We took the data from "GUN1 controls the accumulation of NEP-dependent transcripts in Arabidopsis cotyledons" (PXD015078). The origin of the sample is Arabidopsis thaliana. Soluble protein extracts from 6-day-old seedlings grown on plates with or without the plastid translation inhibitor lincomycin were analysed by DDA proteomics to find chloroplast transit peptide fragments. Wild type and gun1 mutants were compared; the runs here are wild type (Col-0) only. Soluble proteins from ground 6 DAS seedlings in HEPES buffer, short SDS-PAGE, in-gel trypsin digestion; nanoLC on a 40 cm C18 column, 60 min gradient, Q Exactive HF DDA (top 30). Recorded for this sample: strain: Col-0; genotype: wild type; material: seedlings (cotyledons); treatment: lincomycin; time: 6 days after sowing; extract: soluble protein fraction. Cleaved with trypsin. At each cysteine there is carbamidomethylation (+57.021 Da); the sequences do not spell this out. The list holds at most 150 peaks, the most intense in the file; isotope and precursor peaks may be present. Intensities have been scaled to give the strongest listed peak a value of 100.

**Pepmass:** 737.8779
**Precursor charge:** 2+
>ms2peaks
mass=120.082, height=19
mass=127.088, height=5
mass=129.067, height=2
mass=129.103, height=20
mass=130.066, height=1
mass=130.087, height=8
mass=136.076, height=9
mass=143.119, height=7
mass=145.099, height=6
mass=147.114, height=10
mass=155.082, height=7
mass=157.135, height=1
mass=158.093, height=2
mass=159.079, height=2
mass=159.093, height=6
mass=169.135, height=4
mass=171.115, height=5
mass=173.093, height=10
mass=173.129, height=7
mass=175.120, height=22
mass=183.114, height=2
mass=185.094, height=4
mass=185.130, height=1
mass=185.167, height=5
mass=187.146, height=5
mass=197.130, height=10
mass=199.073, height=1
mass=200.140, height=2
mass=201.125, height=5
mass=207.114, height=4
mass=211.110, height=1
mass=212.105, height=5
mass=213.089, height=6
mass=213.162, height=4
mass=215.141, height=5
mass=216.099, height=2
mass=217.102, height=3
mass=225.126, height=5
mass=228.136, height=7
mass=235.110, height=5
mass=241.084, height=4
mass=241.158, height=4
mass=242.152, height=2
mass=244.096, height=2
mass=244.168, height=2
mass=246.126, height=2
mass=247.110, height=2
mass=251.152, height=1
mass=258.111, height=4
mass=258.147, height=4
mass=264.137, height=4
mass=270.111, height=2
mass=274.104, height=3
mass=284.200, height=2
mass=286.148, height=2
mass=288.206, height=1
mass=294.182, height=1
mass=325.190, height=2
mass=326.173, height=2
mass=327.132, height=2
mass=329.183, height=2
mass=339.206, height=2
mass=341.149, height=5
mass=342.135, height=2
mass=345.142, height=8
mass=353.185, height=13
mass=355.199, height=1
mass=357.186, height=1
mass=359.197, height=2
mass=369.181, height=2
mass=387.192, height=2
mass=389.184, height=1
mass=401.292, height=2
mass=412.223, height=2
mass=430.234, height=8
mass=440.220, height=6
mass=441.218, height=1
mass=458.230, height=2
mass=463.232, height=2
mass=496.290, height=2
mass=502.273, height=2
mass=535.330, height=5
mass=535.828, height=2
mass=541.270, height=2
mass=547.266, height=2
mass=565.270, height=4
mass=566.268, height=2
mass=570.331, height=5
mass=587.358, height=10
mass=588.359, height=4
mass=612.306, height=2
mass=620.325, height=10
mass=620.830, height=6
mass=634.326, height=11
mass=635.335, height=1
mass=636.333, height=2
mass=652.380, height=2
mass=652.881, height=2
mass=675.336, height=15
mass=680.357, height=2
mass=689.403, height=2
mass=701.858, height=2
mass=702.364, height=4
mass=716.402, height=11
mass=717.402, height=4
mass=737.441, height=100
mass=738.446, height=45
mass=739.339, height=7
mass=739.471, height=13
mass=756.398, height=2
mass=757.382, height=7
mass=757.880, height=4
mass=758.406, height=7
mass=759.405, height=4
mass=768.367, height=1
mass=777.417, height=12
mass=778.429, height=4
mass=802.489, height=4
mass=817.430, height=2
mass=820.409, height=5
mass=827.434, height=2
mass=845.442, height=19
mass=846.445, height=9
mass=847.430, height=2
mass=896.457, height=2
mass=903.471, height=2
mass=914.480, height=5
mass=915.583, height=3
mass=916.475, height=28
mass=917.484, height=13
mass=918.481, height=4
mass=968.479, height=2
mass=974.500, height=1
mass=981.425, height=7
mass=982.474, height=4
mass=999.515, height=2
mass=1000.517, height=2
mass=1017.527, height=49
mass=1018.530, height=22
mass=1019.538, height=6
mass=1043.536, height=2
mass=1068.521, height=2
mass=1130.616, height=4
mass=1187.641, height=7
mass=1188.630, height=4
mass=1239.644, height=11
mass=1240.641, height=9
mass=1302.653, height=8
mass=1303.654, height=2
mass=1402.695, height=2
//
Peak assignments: y1 = 175.120 | y2 = 288.206 | y3 = 401.292 | y5 = 587.358 | y6 = 716.402 | y7 = 845.442 | y8 = 916.475 | y9 = 1017.527 | y10 = 1130.616 | y11 = 1187.641 | y12 = 1302.653 | y13++ = 702.364 | b2 = 173.093 | b4 = 345.142 | b5 = 458.230 | y1-NH3 = 158.093 | y5-NH3 = 570.331 | y7-H2O = 827.434 | y9-H2O = 999.515 | y9-NH3 = 1000.517 | b2-H2O = 155.082 | b3-H2O = 270.111 | b4-H2O = 327.132 | b5-H2O = 440.220 | b6-H2O = 541.270 | b7-H2O = 612.306 | a2 = 145.099 | a5 = 430.234 | int TDG = 274.104 | int TDGL = 387.192 | y5 isotope = 588.359 | y6 isotope = 717.402 | y7 isotope = 846.445 | y8 isotope = 917.484 | y8 2nd isotope = 918.481 | y9 isotope = 1018.530 | y9 2nd isotope = 1019.538 | y12 isotope = 1303.654
First choice: ATDGLTAEEGELIR (0.99)
PTMs: none
Chemical formula: C61H103N17O25
Calculated mass: 1473.7311 Da
Precursor error: +6.9 ppm
Cleavages seen: 12 of 13
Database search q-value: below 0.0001